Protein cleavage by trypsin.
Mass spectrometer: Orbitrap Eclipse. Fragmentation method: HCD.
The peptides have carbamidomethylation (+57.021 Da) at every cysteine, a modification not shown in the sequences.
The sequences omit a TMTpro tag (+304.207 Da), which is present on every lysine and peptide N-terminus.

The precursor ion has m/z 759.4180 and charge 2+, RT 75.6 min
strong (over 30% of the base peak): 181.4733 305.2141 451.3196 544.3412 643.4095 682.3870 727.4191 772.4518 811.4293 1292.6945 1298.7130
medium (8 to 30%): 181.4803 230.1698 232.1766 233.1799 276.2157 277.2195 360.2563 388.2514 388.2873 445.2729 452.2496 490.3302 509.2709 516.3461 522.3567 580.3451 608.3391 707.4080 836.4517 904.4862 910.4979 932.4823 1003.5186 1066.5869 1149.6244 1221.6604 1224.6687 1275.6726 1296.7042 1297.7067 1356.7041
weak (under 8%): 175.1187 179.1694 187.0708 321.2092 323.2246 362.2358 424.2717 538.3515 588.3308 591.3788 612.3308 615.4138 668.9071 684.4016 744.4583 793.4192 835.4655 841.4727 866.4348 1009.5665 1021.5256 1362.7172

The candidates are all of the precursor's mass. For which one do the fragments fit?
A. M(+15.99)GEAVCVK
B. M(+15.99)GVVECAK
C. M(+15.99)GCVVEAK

B, which is M(+15.99)GVVECAK. Count the b and y ions that match: 5 for A, 12 for B and 6 for C.

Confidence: firm, 99%
Marked peaks:
mz,ion
727.4191,parent-CH4SO 2+
544.3412,b3-CH4SO
451.3196,y1
682.3870,y3
811.4293,y4
305.2141,cleaved tag
643.4095,b4-CH4SO
772.4518,b5-CH4SO
522.3567,y2
910.4979,y5
1066.5869,y7
445.2729,b2-CH4SO
932.4823,b6-CH4SO
608.3391,b3
1003.5186,b7-CH4SO
509.2709,b2
580.3451,a3
452.2496,b1
707.4080,b4
836.4517,b5
793.4192,y4-H2O
1009.5665,y6